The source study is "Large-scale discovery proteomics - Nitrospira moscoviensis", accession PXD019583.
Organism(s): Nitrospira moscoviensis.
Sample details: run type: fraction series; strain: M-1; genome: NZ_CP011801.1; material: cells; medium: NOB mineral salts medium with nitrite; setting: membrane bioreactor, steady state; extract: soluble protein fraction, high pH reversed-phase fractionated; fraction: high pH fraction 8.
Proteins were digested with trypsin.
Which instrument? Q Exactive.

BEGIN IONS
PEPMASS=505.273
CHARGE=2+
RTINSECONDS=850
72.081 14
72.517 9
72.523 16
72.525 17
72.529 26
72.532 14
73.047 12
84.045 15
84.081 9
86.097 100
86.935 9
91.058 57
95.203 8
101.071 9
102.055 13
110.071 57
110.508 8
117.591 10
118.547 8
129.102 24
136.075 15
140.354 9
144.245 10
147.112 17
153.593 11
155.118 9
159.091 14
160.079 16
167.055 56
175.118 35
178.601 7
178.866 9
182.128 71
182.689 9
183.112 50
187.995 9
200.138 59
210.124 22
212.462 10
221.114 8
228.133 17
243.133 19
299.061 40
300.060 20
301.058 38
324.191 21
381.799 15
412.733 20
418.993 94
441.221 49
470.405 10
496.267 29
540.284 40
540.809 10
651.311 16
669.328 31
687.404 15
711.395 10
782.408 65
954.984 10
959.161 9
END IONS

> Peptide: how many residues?
8 amino acid residues.

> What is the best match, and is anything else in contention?
- QVLEVHER - 99%

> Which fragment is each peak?
| m/z | ion |
|---|---|
| 72.08 | V immonium |
| 84.05 | E-H2O immonium |
| 86.10 | L/I immonium |
| 101.07 | a1 |
| 102.06 | E immonium |
| 110.07 | H immonium |
| 175.12 | y1 |
| 200.14 | a2 |
| 210.12 | b2-H2O |
| 228.13 | b2 |
| 324.19 | b3-NH3 |
| 441.22 | y3 |
| 496.27 | p-H2O^2 |
| 540.28 | y4 |
| 651.31 | y5-H2O |
| 669.33 | y5 |
| 782.41 | y6 |

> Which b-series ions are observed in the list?
b2.

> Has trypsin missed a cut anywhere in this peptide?
Zero missed sites.

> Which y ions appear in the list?
y1, y3, y4, y5 and y6.